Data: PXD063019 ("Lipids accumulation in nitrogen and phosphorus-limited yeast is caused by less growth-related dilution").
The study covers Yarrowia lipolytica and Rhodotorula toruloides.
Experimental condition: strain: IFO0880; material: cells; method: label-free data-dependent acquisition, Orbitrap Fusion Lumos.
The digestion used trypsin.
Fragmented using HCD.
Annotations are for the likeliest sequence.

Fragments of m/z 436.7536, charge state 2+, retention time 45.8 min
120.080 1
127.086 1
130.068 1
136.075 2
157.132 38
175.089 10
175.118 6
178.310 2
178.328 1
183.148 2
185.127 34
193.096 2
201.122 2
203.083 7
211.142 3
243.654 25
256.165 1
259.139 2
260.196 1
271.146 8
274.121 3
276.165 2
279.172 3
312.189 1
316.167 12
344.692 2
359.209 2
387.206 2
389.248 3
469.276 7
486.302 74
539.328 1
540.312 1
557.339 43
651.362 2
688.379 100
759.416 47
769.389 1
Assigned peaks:
175.12 → y1
276.17 → y2
389.25 → y3
486.30 → y4
243.65 → y4 2+
557.34 → y5
279.17 → y5 2+
688.38 → y6
344.69 → y6 2+
759.42 → y7
185.13 → b2
316.17 → b3
387.21 → b4
259.14 → y2-NH3
469.28 → y4-NH3
539.33 → y5-H2O
540.31 → y5-NH3
157.13 → a2
359.21 → a4
175.09 → int AM-CO
183.15 → int PL-CO
203.08 → int AM
211.14 → int PL
274.12 → int AMA
312.19 → int PLT
Proposed peptide: LAMAPLTR
Certainty: 0.99
Precursor mass error: -2.6 ppm
Bond coverage: 7 of 7
Residues the ladder does not order: none